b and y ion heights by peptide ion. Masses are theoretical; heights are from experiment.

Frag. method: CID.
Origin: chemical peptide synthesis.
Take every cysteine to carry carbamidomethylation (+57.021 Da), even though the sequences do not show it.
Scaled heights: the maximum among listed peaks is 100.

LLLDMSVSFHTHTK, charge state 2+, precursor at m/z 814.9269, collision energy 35
227.175 | 1 [b2] / 248.160 | 5 [y2] / 340.259 | 7 [b3] / 385.219 | 10 [y3]
429.217 | 2 [y7^2] / 455.286 | 17 [b4] / 478.751 | 2 [y8^2] / 486.267 | 21 [y4]
522.267 | 2 [y9^2] / 572.297 | 5 [b10^2] / 586.327 | 8 [b5] / 587.787 | 23 [y10^2]
623.326 | 40 [y5] / 645.301 | 26 [y11^2] / 673.359 | 10 [b6] / 691.350 | 10 [b12^2]
701.843 | 76 [y12^2] / 741.874 | 31 [b13^2] / 758.385 | 28 [y13^2] / 770.394 | 54 [y6]
772.427 | 11 [b7] / 857.426 | 100 [y7] / 859.459 | 6 [b8] / 956.495 | 38 [y8]
1006.528 | 4 [b9] / 1043.527 | 66 [y9] / 1143.587 | 27 [b10] / 1174.567 | 43 [y10]
1244.634 | 15 [b11] / 1289.594 | 27 [y11] / 1381.693 | 17 [b12] / 1402.678 | 18 [y12]
1482.741 | 6 [b13] / 1515.762 | 1 [y13]

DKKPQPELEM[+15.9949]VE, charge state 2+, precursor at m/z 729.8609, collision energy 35
244.129 | 9 [b2] / 247.129 | 9 [y2] / 372.224 | 14 [b3] / 394.164 | 10 [y3]
412.219 | 1 [b7^2] / 468.761 | 2 [b8^2] / 469.277 | 12 [b4] / 523.207 | 4 [y4]
533.282 | 4 [b9^2] / 597.336 | 63 [b5] / 606.800 | 31 [b10^2] / 608.300 | 5 [y10^2]
636.291 | 7 [y5] / 656.334 | 84 [b11^2] / 672.347 | 100 [y11^2] / 694.388 | 9 [b6]
765.333 | 1 [y6] / 823.431 | 16 [b7] / 862.386 | 99 [y7] / 936.515 | 28 [b8]
990.445 | 3 [y8] / 1065.557 | 28 [b9] / 1087.498 | 67 [y9] / 1212.593 | 11 [b10]
1215.593 | 27 [y10] / 1311.661 | 2 [b11]

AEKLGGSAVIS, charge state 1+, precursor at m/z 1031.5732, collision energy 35
318.202 | 1 [y3] / 329.182 | 1 [b3] / 389.239 | 1 [y4] / 442.266 | 3 [b4]
476.271 | 1 [y5] / 499.287 | 3 [b5] / 533.293 | 1 [y6] / 556.309 | 6 [b6]
590.314 | 1 [y7] / 643.341 | 7 [b7] / 703.398 | 3 [y8] / 714.378 | 13 [b8]
813.446 | 54 [b9] / 831.493 | 11 [y9] / 926.531 | 100 [b10] / 960.536 | 1 [y10]

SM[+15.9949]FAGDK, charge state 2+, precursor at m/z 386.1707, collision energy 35
147.113 | 4 [y1] / 195.603 | 1 [y4^2] / 235.075 | 28 [b2] / 262.140 | 2 [y2]
269.137 | 1 [y5^2] / 319.161 | 10 [y3] / 342.655 | 7 [y6^2] / 382.143 | 1 [b3]
390.198 | 4 [y4] / 453.180 | 3 [b4] / 510.202 | 2 [b5] / 537.267 | 100 [y5]
625.229 | 6 [b6] / 684.302 | 2 [y6]

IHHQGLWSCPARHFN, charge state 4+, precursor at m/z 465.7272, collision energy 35
133.061 | 1 [y1] / 194.608 | 1 [b3^2] / 209.098 | 1 [y3^2] / 215.447 | 1 [y5^3]
229.463 | 1 [b6^3] / 251.150 | 10 [b2] / 258.638 | 5 [b4^2] / 280.129 | 8 [y2]
287.148 | 13 [y4^2] / 291.489 | 1 [b7^3] / 301.141 | 1 [y7^3] / 320.500 | 2 [b8^3]
330.152 | 37 [y8^3] / 343.690 | 44 [b6^2] / 371.193 | 12 [y6^2] / 388.209 | 17 [b3]
392.179 | 13 [y9^3] / 406.194 | 1 [b10^3] / 417.188 | 4 [y3] / 429.873 | 6 [y10^3]
451.208 | 12 [y7^2] / 480.246 | 15 [b8^2] / 481.907 | 3 [b12^3] / 491.567 | 3 [y12^3]
494.725 | 37 [y8^2] / 516.268 | 3 [b4] / 527.593 | 28 [b13^3] / 560.261 | 6 [b9^2]
573.289 | 15 [y4] / 576.616 | 6 [b14^3] / 582.939 | 67 [y14^3] / 587.764 | 100 [y9^2]
608.788 | 1 [b10^2] / 644.306 | 9 [y10^2] / 644.326 | 9 [y5] / 672.817 | 12 [y11^2]
686.373 | 9 [b6] / 722.357 | 7 [b12^2] / 736.846 | 2 [y12^2] / 741.379 | 12 [y6]
790.886 | 8 [b13^2] / 805.376 | 1 [y13^2] / 864.420 | 1 [b14^2] / 872.453 | 1 [b7]
901.410 | 1 [y7] / 959.485 | 1 [b8] / 988.442 | 1 [y8]

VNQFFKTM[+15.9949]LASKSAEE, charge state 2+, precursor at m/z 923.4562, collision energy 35
277.103 | 2 [y2] / 342.177 | 11 [b3] / 348.140 | 1 [y3] / 435.172 | 5 [y4]
489.246 | 10 [b4] / 491.232 | 1 [y9^2] / 541.755 | 1 [y10^2] / 563.267 | 20 [y5]
563.292 | 20 [b9^2] / 605.803 | 1 [y11^2] / 636.314 | 23 [b5] / 642.326 | 2 [b11^2]
650.299 | 41 [y6] / 679.337 | 8 [y12^2] / 706.374 | 9 [b12^2] / 721.336 | 28 [y7]
749.890 | 25 [b13^2] / 752.871 | 6 [y13^2] / 764.409 | 8 [b6] / 785.408 | 35 [b14^2]
816.901 | 12 [y14^2] / 834.420 | 21 [y8] / 849.930 | 100 [b15^2] / 865.457 | 17 [b7]
873.922 | 34 [y15^2] / 981.456 | 10 [y9] / 1012.492 | 13 [b8] / 1082.503 | 33 [y10]
1125.576 | 21 [b9] / 1196.613 | 37 [b10] / 1210.598 | 38 [y11] / 1283.645 | 21 [b11]
1357.667 | 34 [y12] / 1411.740 | 14 [b12] / 1498.772 | 2 [b13] / 1504.735 | 15 [y13]
1569.809 | 6 [b14] / 1632.794 | 1 [y14] / 1698.852 | 1 [b15]

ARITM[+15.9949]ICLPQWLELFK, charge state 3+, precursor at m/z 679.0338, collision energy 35
204.136 | 1 [y3^2] / 228.146 | 1 [b2] / 294.181 | 3 [y2] / 295.160 | 2 [b5^2]
325.200 | 1 [y5^2] / 341.230 | 1 [b3] / 407.265 | 5 [y3] / 418.239 | 11 [y6^2]
431.717 | 19 [b7^2] / 482.269 | 2 [y7^2] / 488.259 | 39 [b8^2] / 530.795 | 100 [y8^2]
536.308 | 13 [y4] / 587.337 | 15 [y9^2] / 589.313 | 13 [b5] / 600.815 | 7 [b10^2]
649.392 | 12 [y5] / 667.352 | 10 [y10^2] / 693.855 | 11 [b11^2] / 702.397 | 7 [b6]
723.894 | 4 [y11^2] / 750.397 | 17 [b12^2] / 797.412 | 2 [y12^2] / 814.918 | 6 [b13^2]
835.471 | 10 [y6] / 862.427 | 18 [b7] / 871.460 | 11 [b14^2] / 904.478 | 3 [y14^2]
944.994 | 15 [b15^2] / 963.530 | 4 [y7] / 975.511 | 38 [b8] / 982.528 | 2 [y15^2]
1060.583 | 67 [y8] / 1173.667 | 6 [y9] / 1200.623 | 1 [b10] / 1333.697 | 1 [y10]
1386.702 | 1 [b11] / 1446.781 | 1 [y11]

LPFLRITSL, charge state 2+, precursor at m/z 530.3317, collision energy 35
211.144 | 5 [b2] / 219.134 | 8 [y2] / 295.187 | 1 [y5^2] / 314.202 | 1 [b5^2]
320.182 | 2 [y3] / 358.213 | 4 [b3] / 370.745 | 1 [b6^2] / 421.268 | 5 [b7^2]
425.263 | 10 [y7^2] / 433.266 | 2 [y4] / 464.784 | 10 [b8^2] / 471.297 | 3 [b4]
473.790 | 100 [y8^2] / 589.367 | 8 [y5] / 627.398 | 4 [b5] / 702.451 | 10 [y6]
740.482 | 5 [b6] / 841.529 | 14 [b7] / 849.519 | 28 [y7] / 928.561 | 4 [b8]
946.572 | 7 [y8]

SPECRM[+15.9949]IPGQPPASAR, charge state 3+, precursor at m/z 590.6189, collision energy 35
175.119 | 1 [y1] / 185.092 | 1 [b2] / 246.156 | 1 [y2] / 251.143 | 4 [y5^2]
299.669 | 36 [y6^2] / 314.135 | 2 [b3] / 315.637 | 1 [b5^2] / 333.188 | 2 [y3]
363.698 | 1 [y7^2] / 389.155 | 6 [b6^2] / 392.209 | 1 [y8^2] / 404.225 | 4 [y4]
440.735 | 40 [y9^2] / 445.697 | 27 [b7^2] / 474.165 | 1 [b4] / 494.223 | 9 [b8^2]
497.277 | 3 [y10^2] / 501.278 | 23 [y5] / 522.734 | 4 [b9^2] / 570.795 | 2 [y11^2]
598.331 | 100 [y6] / 630.266 | 1 [b5] / 635.289 | 11 [b11^2] / 648.846 | 4 [y12^2]
683.816 | 1 [b12^2] / 719.334 | 2 [b13^2] / 726.389 | 4 [y7] / 728.861 | 16 [y13^2]
762.850 | 1 [b14^2] / 777.302 | 4 [b6] / 783.411 | 7 [y8] / 793.382 | 14 [y14^2]
798.369 | 2 [b15^2] / 841.909 | 1 [y15^2] / 880.464 | 37 [y9] / 890.386 | 47 [b7]
987.439 | 1 [b8] / 993.548 | 1 [y10] / 1044.460 | 2 [b9] / 1140.583 | 1 [y11]
1172.519 | 15 [b10]

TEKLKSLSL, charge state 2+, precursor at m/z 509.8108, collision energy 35
219.134 | 38 [y2] / 231.098 | 34 [b2] / 274.176 | 1 [y5^2] / 300.689 | 1 [b5^2]
330.718 | 1 [y6^2] / 332.218 | 2 [y3] / 344.205 | 1 [b6^2] / 359.193 | 13 [b3]
394.766 | 100 [y7^2] / 400.747 | 18 [b7^2] / 419.250 | 6 [y4] / 444.263 | 29 [b8^2]
459.287 | 7 [y8^2] / 472.277 | 43 [b4] / 547.345 | 52 [y5] / 600.372 | 18 [b5]
660.429 | 86 [y6] / 687.404 | 8 [b6] / 788.524 | 96 [y7] / 800.488 | 34 [b7]
887.520 | 12 [b8] / 917.567 | 2 [y8]

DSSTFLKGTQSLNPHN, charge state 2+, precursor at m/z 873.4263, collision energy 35
270.120 | 11 [y2] / 290.098 | 1 [b3] / 367.172 | 49 [y3] / 391.146 | 3 [b4]
469.235 | 2 [b9^2] / 481.215 | 9 [y4] / 484.233 | 7 [y9^2] / 533.264 | 1 [b10^2]
538.214 | 8 [b5] / 548.281 | 3 [y10^2] / 594.299 | 8 [y5] / 604.823 | 5 [y11^2]
633.322 | 11 [b12^2] / 651.298 | 22 [b6] / 678.357 | 5 [y12^2] / 681.331 | 24 [y6]
690.344 | 6 [b13^2] / 728.881 | 17 [y13^2] / 738.870 | 15 [b14^2] / 772.397 | 15 [y14^2]
779.393 | 10 [b7] / 807.400 | 84 [b15^2] / 809.390 | 16 [y7] / 815.913 | 100 [y15^2]
836.415 | 16 [b8] / 910.438 | 14 [y8] / 937.463 | 13 [b9] / 967.459 | 100 [y9]
1065.521 | 19 [b10] / 1095.554 | 44 [y10] / 1152.553 | 7 [b11] / 1208.638 | 22 [y11]
1265.637 | 24 [b12] / 1355.707 | 5 [y12] / 1379.680 | 81 [b13] / 1456.754 | 1 [y13]
1476.733 | 3 [b14] / 1543.786 | 1 [y14] / 1613.792 | 1 [b15]

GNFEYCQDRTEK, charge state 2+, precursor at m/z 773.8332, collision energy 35
276.155 | 5 [y2] / 319.140 | 11 [b3] / 377.203 | 13 [y3] / 448.183 | 12 [b4]
468.714 | 7 [y7^2] / 533.304 | 100 [y4] / 550.245 | 52 [y8^2] / 611.246 | 20 [b5]
614.767 | 24 [y9^2] / 636.259 | 5 [b10^2] / 648.331 | 32 [y5] / 688.301 | 73 [y10^2]
745.322 | 27 [y11^2] / 899.335 | 4 [b7] / 936.420 | 73 [y7] / 1014.362 | 38 [b8]
1099.484 | 83 [y8] / 1170.463 | 18 [b9] / 1228.526 | 31 [y9] / 1271.511 | 19 [b10]
1375.595 | 6 [y10] / 1400.554 | 58 [b11]

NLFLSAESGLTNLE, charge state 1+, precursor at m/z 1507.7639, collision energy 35
476.235 | 1 [y4] / 488.287 | 1 [b4] / 575.319 | 1 [b5] / 589.319 | 1 [y5]
646.341 | 2 [y6] / 646.356 | 2 [b6] / 733.373 | 5 [y7] / 775.398 | 4 [b7]
862.415 | 8 [y8] / 862.430 | 8 [b8] / 919.452 | 5 [b9] / 933.452 | 3 [y9]
1020.484 | 7 [y10] / 1032.536 | 21 [b10] / 1133.568 | 24 [y11] / 1133.584 | 24 [b11]
1247.627 | 11 [b12] / 1280.637 | 6 [y12] / 1360.711 | 100 [b13] / 1393.721 | 1 [y13]

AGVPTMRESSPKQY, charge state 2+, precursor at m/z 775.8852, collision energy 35
228.134 | 1 [b3] / 310.140 | 5 [y2] / 325.187 | 1 [b4] / 357.192 | 1 [b7^2]
426.235 | 1 [b5] / 438.235 | 3 [y3] / 465.229 | 1 [b9^2] / 497.751 | 1 [y8^2]
535.287 | 20 [y4] / 557.271 | 2 [b11^2] / 557.275 | 2 [b6] / 563.271 | 6 [y9^2]
621.319 | 8 [b12^2] / 622.320 | 5 [y5] / 662.322 | 52 [y11^2] / 685.348 | 100 [b13^2]
709.352 | 4 [y6] / 711.856 | 6 [y12^2] / 713.376 | 2 [b7] / 740.367 | 2 [y13^2]
838.394 | 1 [y7] / 842.419 | 8 [b8] / 929.451 | 9 [b9] / 994.495 | 3 [y8]
1016.483 | 54 [b10] / 1113.536 | 1 [b11] / 1125.536 | 2 [y9] / 1226.583 | 2 [y10]
1241.631 | 33 [b12] / 1323.636 | 11 [y11] / 1422.705 | 1 [y12]